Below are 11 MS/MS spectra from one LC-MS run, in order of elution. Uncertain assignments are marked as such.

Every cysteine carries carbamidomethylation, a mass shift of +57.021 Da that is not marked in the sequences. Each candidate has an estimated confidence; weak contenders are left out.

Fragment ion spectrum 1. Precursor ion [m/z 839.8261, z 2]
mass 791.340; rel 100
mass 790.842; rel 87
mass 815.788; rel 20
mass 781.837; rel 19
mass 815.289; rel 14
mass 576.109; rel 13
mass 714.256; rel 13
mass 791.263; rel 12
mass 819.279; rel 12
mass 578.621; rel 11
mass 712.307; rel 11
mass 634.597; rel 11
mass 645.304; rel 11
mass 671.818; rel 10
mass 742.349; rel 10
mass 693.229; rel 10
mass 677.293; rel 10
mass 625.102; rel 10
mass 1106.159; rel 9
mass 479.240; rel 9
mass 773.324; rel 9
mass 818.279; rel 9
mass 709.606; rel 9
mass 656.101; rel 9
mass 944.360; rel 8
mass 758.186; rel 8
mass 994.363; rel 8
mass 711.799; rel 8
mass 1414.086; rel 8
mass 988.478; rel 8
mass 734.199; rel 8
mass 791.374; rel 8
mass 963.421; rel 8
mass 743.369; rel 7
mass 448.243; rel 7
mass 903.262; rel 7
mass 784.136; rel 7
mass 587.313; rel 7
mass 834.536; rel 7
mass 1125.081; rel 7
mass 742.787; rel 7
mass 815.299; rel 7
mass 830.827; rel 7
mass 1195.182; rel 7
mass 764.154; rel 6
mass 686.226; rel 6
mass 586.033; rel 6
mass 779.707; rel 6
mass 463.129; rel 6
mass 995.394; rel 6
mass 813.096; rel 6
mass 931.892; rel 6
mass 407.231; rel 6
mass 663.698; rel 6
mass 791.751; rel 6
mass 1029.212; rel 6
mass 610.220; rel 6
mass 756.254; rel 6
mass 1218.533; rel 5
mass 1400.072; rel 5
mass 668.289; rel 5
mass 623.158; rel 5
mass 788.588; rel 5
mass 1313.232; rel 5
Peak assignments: 994.363 b9, 587.313 y7-H3PO4, 668.289 y13-H3PO4^2+, 711.799 y14-H3PO4^2+, 790.842 parent-H3PO4^2+, 830.827 parent-H2O^2+, 791.340 parent-H3PO4^2+ isotope
Best hit: ASSHS[+79.9663]SQTQGGGS[+79.9663]VTK, 10%; else ASS[+79.9663]HSSQTQGGGS[+79.9663]VTK, 10%; else AS[+79.9663]SHSSQTQGGGS[+79.9663]VTK, 5%; else ASSHS[+79.9663]SQTQGGGSVT[+79.9663]K, 5%; else other, 70%
The doubt is over which residue is modified.

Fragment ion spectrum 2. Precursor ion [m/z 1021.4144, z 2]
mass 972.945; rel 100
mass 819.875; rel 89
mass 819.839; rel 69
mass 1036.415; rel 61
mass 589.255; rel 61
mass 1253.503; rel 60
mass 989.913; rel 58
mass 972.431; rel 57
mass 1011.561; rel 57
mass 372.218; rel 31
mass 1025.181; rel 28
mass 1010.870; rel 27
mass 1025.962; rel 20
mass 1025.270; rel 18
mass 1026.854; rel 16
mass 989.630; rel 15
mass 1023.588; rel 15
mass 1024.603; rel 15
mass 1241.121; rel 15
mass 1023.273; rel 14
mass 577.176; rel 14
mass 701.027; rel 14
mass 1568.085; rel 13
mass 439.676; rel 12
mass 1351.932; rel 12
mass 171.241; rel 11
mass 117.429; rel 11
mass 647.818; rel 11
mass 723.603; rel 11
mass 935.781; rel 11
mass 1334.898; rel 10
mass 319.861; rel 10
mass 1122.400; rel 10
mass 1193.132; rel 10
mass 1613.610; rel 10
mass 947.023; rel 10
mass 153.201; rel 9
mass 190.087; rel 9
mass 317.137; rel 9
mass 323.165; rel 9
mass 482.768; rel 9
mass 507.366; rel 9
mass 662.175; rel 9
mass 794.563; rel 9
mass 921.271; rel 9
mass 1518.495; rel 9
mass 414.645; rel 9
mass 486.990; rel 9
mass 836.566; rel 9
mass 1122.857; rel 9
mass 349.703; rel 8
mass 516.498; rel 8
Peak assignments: 372.218 y3, 1253.503 y10, 589.255 b6, 972.431 parent-H3PO4^2+
Best hit: TESSPSEASQHSM[+15.9949]QS[+79.9663]PQK, 35%; else TESSPSEASQHS[+79.9663]M[+15.9949]QSPQK, 20%; else other, 45%
The doubt is over which residue is modified.

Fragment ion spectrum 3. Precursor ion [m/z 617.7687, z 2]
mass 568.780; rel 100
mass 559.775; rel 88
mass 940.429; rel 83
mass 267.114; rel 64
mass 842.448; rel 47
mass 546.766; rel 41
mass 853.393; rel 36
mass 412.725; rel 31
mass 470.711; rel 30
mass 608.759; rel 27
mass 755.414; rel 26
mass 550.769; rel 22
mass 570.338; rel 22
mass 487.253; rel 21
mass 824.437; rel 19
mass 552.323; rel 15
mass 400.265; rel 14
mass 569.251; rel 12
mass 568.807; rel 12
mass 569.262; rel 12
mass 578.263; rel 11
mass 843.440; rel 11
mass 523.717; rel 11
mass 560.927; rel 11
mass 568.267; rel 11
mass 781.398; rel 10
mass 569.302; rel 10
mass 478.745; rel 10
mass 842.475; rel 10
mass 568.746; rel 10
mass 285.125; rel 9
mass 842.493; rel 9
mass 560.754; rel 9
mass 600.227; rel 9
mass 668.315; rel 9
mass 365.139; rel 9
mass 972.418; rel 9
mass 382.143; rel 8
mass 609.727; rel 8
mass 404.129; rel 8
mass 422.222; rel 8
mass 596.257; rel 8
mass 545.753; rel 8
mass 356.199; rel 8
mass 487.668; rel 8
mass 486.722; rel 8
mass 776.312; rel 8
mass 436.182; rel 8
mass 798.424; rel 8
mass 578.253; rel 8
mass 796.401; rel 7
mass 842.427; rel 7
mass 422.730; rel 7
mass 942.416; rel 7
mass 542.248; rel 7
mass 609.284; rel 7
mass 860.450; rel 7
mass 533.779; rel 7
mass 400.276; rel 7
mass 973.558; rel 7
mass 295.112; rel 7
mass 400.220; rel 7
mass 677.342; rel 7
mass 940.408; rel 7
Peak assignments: 400.265 y3, 668.315 y5, 853.393 y7, 940.429 y8, 470.711 y8^2+, 295.112 b2, 382.143 b3, 570.338 y5-H3PO4, 755.414 y7-H3PO4, 842.448 y8-H3PO4, 487.253 y9-H3PO4^2+, 267.114 a2, 568.780 parent-H3PO4^2+, 608.759 parent-H2O^2+
Best hit: YMSGQTS[+79.9663]PRK, 95%
From protein: Rab5 GDP/GTP exchange factor (RABGEF1, Q9UJ41)

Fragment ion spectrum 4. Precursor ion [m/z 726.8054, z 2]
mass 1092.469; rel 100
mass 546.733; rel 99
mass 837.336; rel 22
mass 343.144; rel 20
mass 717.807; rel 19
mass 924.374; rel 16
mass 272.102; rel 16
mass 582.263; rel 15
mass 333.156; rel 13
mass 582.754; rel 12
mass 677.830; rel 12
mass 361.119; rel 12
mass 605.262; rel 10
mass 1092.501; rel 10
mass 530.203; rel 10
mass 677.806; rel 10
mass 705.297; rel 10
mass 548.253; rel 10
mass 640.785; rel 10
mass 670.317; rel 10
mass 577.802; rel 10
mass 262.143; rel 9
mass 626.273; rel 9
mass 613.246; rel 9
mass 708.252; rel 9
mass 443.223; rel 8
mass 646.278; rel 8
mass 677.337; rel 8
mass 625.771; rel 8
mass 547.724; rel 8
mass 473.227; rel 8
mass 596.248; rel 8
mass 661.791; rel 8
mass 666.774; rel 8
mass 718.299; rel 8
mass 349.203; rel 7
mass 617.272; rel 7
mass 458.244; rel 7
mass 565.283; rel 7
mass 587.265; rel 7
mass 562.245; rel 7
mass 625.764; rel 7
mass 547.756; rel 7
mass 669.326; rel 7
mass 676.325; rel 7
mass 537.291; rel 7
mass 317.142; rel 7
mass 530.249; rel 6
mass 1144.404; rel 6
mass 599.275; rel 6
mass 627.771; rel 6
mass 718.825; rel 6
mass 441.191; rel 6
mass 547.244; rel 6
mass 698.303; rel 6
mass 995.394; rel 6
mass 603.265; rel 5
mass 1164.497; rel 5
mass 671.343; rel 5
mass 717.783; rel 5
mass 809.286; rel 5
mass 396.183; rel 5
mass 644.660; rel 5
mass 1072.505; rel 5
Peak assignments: 349.203 y3, 537.291 y5, 837.336 y7, 924.374 y8, 995.394 y9, 1092.469 y10, 546.733 y10^2+, 582.263 y11^2+, 625.771 y12^2+, 272.102 b3-H2O, 343.144 b4-H2O, 677.830 parent-H3PO4^2+, 717.807 parent-H2O^2+, 718.299 parent-NH3^2+, 626.273 y12^2+ isotope
Best hit: MASAPASY[+79.9663]GSTTTK, 90%

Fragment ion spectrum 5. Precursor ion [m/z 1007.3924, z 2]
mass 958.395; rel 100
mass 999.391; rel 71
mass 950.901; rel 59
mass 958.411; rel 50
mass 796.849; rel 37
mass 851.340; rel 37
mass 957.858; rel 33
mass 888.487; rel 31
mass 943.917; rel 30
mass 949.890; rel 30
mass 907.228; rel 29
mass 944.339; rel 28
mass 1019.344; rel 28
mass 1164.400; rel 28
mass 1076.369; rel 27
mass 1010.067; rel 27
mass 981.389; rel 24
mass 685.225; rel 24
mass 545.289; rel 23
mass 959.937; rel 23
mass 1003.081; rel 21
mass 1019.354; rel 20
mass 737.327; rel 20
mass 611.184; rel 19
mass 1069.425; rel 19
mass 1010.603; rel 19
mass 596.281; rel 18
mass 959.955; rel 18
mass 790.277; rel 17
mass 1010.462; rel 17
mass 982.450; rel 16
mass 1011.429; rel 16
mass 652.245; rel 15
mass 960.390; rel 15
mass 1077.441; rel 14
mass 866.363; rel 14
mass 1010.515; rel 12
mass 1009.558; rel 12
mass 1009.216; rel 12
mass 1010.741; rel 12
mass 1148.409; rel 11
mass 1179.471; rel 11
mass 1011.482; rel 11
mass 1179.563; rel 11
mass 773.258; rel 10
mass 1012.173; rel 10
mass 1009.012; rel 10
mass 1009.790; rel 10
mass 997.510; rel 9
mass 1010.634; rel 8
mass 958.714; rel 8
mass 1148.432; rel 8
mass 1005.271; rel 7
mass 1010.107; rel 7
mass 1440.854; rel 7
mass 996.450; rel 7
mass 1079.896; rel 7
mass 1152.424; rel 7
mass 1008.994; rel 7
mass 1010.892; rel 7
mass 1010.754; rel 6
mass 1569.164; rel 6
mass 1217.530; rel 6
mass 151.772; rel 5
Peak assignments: 737.327 y6, 866.363 y7, 981.389 y8, 1148.409 b10, 1179.471 b11-H3PO4, 958.395 parent-H3PO4^2+
Best hit: KSSADTEFS[+79.9663]DECTTAER, 20%; else KS[+79.9663]SADTEFSDECTTAER, 15%; else KSS[+79.9663]ADTEFSDECTTAER, 10%; else KSSADT[+79.9663]EFSDECTTAER, 10%; else other, 45%
The doubt is over which residue is modified.

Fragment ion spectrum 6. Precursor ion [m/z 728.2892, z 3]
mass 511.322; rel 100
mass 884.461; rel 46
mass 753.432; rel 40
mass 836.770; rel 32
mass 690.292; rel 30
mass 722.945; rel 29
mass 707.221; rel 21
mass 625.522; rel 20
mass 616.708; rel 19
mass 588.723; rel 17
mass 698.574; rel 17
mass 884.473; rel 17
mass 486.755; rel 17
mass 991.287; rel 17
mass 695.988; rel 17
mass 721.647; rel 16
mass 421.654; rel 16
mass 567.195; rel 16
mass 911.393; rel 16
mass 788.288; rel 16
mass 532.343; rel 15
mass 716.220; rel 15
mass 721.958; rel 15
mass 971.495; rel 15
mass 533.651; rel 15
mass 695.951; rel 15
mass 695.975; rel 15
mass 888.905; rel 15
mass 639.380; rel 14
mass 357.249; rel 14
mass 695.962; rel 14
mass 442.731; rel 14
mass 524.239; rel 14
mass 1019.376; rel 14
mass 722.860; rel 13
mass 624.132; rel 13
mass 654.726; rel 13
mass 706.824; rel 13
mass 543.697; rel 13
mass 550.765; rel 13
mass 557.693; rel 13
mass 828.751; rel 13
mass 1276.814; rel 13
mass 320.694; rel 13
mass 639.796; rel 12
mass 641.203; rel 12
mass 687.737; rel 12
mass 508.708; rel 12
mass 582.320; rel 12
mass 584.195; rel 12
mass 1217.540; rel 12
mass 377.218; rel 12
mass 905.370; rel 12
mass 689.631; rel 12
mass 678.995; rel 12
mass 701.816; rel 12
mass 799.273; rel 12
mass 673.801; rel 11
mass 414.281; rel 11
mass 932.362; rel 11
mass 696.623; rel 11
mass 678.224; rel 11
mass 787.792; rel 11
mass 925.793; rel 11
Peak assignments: 357.249 y3, 511.322 y5, 639.380 y6, 753.432 y7, 377.218 y7^2+, 884.461 y8, 442.731 y8^2+, 971.495 y9, 550.765 y10^2+, 836.770 b13^2+, 533.651 b8-NH3^2+, 557.693 b9-H3PO4^2+
Best hit: YRS[+79.9663]QS[+79.9663]GEDESMNQPGPIK, 30%; else Y[+79.9663]RSQS[+79.9663]GEDESMNQPGPIK, 30%; else Y[+79.9663]RS[+79.9663]QSGEDESMNQPGPIK, 25%; else other, 15%
The doubt is over which residue is modified.
From protein: Peroxisomal ATPase PEX1 (PEX1, O43933)

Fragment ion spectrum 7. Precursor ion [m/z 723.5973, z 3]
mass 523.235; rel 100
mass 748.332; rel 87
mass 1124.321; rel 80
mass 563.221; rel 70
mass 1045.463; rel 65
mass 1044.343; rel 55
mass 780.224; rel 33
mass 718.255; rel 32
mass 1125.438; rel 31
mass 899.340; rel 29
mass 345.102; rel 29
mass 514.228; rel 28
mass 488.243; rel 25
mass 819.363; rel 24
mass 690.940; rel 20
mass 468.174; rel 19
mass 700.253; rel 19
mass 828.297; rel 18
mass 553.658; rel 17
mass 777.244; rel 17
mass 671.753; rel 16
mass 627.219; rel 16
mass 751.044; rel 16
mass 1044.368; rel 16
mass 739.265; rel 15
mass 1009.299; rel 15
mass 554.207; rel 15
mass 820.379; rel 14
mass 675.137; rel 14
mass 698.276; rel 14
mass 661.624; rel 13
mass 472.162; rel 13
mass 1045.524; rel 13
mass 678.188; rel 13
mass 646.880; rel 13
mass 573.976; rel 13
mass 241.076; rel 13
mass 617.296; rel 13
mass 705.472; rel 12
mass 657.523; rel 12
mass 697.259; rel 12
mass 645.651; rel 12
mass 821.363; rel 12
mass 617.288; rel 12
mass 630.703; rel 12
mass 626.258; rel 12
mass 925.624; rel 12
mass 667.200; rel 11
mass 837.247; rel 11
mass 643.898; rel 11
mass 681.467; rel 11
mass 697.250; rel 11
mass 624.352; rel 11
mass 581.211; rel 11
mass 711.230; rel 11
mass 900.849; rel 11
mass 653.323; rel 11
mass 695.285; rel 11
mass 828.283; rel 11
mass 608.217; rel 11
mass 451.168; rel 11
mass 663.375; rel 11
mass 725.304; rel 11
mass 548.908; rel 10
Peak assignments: 488.243 y4, 617.288 y5, 748.332 y6, 819.363 y7, 1045.463 y9, 523.235 y9^2+, 695.285 y13^2+, 780.224 b6, 837.247 b7, 1009.299 b9, 1124.321 b10, 711.230 b13^2+, 514.228 y9-H2O^2+, 739.265 b7-H3PO4, 553.658 b10-H2O^2+, 690.940 parent-H3PO4^3+, 345.102 int(GDGD)
Best hit: HSCS[+79.9663]PMGDGDPEAMEESPR, 70%; else HS[+79.9663]CSPMGDGDPEAMEESPR, 15%
The doubt is over which residue is modified.
From protein: Ubiquitin carboxyl-terminal hydrolase 36 (USP36, Q9P275)

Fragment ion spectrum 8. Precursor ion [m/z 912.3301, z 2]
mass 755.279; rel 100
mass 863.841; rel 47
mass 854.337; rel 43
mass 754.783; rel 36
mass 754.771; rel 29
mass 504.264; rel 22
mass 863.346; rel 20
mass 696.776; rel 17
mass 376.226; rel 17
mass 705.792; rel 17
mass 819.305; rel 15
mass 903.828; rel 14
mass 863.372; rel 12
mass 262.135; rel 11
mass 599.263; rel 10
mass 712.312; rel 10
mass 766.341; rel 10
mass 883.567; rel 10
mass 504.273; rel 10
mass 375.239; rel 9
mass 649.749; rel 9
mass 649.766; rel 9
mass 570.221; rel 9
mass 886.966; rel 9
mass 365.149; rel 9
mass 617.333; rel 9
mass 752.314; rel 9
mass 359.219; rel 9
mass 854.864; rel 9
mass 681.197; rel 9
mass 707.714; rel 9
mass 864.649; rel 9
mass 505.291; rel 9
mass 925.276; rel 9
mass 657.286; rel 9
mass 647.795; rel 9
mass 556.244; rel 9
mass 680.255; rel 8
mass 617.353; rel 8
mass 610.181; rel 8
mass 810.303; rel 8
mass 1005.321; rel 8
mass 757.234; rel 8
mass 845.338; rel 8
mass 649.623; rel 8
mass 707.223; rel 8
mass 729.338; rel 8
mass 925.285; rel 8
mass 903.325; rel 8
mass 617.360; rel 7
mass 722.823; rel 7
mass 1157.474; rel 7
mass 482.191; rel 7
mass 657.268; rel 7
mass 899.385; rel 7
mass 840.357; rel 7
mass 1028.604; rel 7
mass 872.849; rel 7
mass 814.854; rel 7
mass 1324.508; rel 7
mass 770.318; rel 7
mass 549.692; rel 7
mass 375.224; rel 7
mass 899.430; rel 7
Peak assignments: 262.135 y2, 375.224 y3, 504.264 y4, 617.353 y5, 899.385 y7, 1157.474 y9, 754.771 y12^2+, 819.305 y13^2+, 925.285 b8, 570.221 y9-H2O^2+, 657.268 y11-H3PO4^2+, 705.792 y12-H3PO4^2+, 770.318 y13-H3PO4^2+, 810.303 y13-H2O^2+, 482.191 b5-H3PO4, 863.346 parent-H3PO4^2+, 903.325 parent-H2O^2+, 903.828 parent-NH3^2+, 610.181 int(PS[+79.9663]SEE)
Best hit: ADEPS[+79.9663]SEES[+79.9663]DLEIDK, 60%; else ADEPSS[+79.9663]EES[+79.9663]DLEIDK, 40%
The doubt is over which residue is modified.

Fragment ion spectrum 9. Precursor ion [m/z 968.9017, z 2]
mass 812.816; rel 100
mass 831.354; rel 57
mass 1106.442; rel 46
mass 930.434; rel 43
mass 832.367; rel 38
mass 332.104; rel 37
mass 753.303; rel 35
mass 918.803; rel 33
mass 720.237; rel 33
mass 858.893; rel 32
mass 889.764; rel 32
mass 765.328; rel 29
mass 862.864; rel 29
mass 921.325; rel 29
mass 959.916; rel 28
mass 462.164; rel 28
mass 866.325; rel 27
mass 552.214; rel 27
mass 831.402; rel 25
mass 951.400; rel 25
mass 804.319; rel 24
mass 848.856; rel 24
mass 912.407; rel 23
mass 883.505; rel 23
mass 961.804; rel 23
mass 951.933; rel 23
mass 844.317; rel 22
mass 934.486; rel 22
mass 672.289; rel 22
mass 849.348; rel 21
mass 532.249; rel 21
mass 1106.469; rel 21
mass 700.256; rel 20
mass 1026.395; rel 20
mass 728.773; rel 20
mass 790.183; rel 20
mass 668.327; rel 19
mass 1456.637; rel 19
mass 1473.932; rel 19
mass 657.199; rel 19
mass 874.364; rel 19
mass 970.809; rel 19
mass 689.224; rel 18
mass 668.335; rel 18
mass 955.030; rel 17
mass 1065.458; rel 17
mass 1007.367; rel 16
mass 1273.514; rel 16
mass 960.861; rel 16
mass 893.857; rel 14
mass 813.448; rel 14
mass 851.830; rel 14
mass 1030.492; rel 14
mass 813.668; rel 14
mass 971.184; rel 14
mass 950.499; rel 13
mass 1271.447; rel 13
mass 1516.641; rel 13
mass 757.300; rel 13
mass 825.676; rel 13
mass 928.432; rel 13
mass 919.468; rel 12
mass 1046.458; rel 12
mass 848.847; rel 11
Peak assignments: 831.354 y7, 930.434 y8, 1007.367 b8, 1106.442 b9, 912.407 y8-H2O, 959.916 parent-H2O^2+
Best hit: GY[+79.9663]SDEIYVVPDDSQNR, 30%; else GYSDEIY[+79.9663]VVPDDSQNR, 20%; else GYS[+79.9663]DEIYVVPDDSQNR, 10%; else other, 40%
The doubt is over which residue is modified.

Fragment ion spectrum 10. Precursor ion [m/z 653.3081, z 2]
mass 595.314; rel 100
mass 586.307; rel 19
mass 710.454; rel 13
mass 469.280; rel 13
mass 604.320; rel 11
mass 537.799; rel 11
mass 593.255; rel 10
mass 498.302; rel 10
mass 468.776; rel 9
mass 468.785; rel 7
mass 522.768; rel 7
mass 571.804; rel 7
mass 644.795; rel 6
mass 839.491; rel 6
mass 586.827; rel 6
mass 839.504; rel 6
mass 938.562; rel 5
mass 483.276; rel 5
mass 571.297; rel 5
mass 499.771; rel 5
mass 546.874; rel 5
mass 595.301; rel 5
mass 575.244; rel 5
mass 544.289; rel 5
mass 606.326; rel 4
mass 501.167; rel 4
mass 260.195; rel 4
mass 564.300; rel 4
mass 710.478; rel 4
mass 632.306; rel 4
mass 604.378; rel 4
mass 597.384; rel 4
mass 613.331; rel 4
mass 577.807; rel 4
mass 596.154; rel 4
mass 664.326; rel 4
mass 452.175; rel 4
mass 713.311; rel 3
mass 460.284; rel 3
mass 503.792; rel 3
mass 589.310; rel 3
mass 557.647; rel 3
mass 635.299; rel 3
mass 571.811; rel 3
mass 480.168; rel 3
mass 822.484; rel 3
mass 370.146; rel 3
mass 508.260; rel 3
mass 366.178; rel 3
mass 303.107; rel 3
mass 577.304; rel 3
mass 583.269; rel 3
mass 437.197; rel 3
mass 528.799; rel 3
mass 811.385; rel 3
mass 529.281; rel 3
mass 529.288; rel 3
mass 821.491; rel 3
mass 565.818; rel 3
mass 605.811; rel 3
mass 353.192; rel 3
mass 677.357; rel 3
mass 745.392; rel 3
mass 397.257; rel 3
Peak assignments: 260.195 y2, 397.257 y3, 498.302 y4, 597.384 y5, 811.385 b7-H3PO4, 604.320 parent-H3PO4^2+, 644.795 parent-NH3^2+
Best hit: S[+79.9663]QRPCVTHIK, 90%
From protein: Krueppel-like factor 5 (KLF5, Q13887)

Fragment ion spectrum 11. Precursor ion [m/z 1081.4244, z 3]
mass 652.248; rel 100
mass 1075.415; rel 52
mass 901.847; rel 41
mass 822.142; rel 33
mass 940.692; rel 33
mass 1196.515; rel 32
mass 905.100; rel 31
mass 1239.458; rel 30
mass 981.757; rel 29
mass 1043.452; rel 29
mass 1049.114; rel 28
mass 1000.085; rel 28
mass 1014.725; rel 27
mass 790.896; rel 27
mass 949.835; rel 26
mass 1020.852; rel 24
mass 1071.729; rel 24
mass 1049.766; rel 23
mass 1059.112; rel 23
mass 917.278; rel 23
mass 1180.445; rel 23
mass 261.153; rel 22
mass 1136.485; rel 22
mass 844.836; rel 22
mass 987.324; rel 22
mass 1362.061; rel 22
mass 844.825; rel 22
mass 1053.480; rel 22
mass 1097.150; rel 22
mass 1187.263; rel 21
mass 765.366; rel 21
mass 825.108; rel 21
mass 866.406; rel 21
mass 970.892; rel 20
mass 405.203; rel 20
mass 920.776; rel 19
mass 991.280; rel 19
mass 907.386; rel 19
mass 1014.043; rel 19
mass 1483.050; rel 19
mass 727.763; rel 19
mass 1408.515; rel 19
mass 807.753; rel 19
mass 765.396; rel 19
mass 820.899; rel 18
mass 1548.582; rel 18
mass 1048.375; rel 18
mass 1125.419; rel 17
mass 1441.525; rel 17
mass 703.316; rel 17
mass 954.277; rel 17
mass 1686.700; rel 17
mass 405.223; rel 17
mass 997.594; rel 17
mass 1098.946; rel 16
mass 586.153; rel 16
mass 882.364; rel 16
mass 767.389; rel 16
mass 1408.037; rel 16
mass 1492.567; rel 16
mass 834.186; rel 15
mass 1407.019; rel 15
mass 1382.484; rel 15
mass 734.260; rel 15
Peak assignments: 261.153 y2, 405.203 y4, 844.825 y14^2+, 901.847 y15^2+, 1239.458 y21^2+, 765.366 b7, 866.406 b8, 1196.515 b11, 1075.415 parent-H2O^3+
Best hit: STGVSFWTQDSDENEQEQQS[+79.9663]DTEEGSNK, 50%; else STGVSFWTQDSDENEQEQQSDT[+79.9663]EEGSNK, 30%; else STGVSFWTQDSDENEQEQQSDTEEGS[+79.9663]NK, 5%
The doubt is over which residue is modified.
From protein: Protein phosphatase 1 regulatory subunit 12A (PPP1R12A, O14974)

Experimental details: The origin of the sample is Homo sapiens. Conditions of this sample: strain: HEK293T; material: cell lysate; extract: TiO2 phosphopeptide enrichment. The proteins underwent trypsin digestion.